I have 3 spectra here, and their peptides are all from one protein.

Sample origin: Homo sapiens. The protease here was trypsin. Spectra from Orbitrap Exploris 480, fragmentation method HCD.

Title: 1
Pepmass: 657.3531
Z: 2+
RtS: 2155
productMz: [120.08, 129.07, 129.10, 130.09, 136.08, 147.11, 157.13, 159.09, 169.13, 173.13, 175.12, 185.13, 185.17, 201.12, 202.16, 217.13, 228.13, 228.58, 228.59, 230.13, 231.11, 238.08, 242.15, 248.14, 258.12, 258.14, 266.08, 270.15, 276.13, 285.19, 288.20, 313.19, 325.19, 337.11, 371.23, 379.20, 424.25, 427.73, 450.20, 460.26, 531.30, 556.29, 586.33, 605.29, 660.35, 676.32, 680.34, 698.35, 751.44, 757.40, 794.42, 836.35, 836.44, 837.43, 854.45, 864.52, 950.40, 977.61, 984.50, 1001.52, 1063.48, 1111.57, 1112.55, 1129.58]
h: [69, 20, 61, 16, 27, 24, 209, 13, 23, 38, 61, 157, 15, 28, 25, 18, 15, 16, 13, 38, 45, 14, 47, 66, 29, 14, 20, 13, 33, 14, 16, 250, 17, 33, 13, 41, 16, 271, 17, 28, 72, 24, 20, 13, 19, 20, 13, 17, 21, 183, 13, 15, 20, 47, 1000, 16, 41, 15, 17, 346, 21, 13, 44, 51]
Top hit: ALQFPPEGWLR 99%
Fragment ions: y(1) 175.12; y(2) 288.20; y(4) 531.30; y(5) 660.35; y(6) 757.40; y(6)++ 379.20; y(7) 854.45; y(7)++ 427.73; y(8) 1001.52; y(9) 1129.58; b(2) 185.13; b(3) 313.19; b(4) 460.26; y(7)-H2O 836.44; y(7)-NH3 837.43; y(8)-NH3 984.50; y(9)-H2O 1111.57; y(9)-NH3 1112.55; y(9)-H2O++ 556.29; a(2) 157.13; a(3) 285.19; internal LQ 242.15; internal QF-CO 248.14; internal QF 276.13; internal PPEGWL 680.34; F immonium 120.08; W immonium 159.09

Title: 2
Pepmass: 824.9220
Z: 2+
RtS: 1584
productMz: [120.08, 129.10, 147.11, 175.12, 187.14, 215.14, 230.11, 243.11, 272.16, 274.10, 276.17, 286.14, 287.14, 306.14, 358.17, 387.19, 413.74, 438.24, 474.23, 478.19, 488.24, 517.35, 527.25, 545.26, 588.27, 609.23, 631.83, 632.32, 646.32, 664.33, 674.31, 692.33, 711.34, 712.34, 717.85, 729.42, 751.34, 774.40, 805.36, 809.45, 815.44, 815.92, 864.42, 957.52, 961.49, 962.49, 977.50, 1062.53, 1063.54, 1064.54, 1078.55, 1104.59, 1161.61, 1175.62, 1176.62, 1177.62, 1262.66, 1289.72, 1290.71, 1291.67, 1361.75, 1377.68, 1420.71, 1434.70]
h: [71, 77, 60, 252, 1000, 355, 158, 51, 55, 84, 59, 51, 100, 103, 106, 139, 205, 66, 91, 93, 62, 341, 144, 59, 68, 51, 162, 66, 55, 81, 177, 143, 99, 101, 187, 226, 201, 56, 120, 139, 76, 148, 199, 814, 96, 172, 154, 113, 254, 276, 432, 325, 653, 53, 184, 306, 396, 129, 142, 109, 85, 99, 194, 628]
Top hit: TLGDTGFMPPDKITR 99%
Fragment ions: y(1) 175.12; y(2) 276.17; y(4) 517.35; y(6) 729.42; y(7)++ 413.74; y(8) 957.52; y(9) 1104.59; y(10) 1161.61; y(11) 1262.66; y(11)++ 631.83; y(12) 1377.68; y(13) 1434.70; y(13)++ 717.85; y(14)++ 774.40; b(2) 215.14; b(3) 272.16; b(4) 387.19; b(5) 488.24; b(6) 545.26; b(7) 692.33; y(7)-NH3 809.45; b(6)-H2O 527.25; b(7)-H2O 674.31; b(8)-H2O 805.36; a(2) 187.14; a(7) 664.33; precursor-H2O++ 815.92; internal GDT 274.10; internal LGD 286.14; internal TGF 306.14; internal PPDK 438.24; F immonium 120.08
Likely interfering peptide: TGQALLTHLYQSSAR (2+), giving b(3) 287.14; b(4) 358.17; y(6) 711.34; y(8) 961.49; y(9) 1062.53; y(10) 1175.62

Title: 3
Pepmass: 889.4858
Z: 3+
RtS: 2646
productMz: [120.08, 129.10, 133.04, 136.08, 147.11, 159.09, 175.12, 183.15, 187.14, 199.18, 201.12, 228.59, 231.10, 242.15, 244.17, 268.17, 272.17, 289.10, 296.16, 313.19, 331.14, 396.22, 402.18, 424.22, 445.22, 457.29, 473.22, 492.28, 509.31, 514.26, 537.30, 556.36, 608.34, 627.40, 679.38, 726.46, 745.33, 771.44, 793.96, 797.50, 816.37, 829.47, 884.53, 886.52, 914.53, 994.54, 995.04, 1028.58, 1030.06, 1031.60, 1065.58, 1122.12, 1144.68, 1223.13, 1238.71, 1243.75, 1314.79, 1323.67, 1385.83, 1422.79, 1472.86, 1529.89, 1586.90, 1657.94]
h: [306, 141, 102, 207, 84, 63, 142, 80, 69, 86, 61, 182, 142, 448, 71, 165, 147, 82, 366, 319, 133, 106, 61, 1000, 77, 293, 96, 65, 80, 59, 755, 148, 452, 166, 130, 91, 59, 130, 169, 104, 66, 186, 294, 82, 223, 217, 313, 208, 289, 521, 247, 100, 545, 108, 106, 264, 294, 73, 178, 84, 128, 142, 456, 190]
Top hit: (pyro)-QALQLAAC(cam)GLAGGSAAVLFSAVAVGKPR 99%
Fragment ions: y(1) 175.12; y(2) 272.17; y(4) 457.29; y(5) 556.36; y(6) 627.40; y(7) 726.46; y(8) 797.50; y(9) 884.53; y(10) 1031.60; y(11) 1144.68; y(12) 1243.75; y(13) 1314.79; y(14) 1385.83; y(15) 1472.86; y(16) 1529.89; y(17) 1586.90; y(17)++ 793.96; y(18) 1657.94; y(18)++ 829.47; y(20)++ 914.53; y(21)++ 994.54; y(22)++ 1030.06; y(23)++ 1065.58; y(24)++ 1122.12; b(3) 296.16; b(4) 424.22; b(5) 537.30; b(6) 608.34; b(7) 679.38; a(3) 268.17; a(4) 396.22; a(5) 509.31; internal LQ 242.15; internal AC(cam)G 289.10; internal ALQ 313.19; internal C(cam)GL 331.14; internal AC(cam)GL 402.18; F immonium 120.08; C(cam) immonium 133.04; y(21)++ M+1 995.04

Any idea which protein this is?
Serine/threonine-protein phosphatase PGAM5, mitochondrial (PGAM5, Q96HS1).

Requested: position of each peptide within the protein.
QALQLAACGLAGGSAAVLFSAVAVGKPR (5-32), ALQFPPEGWLR (241-251), TLGDTGFMPPDKITR (274-288).

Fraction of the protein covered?
Covered residues: 54/289 (19%).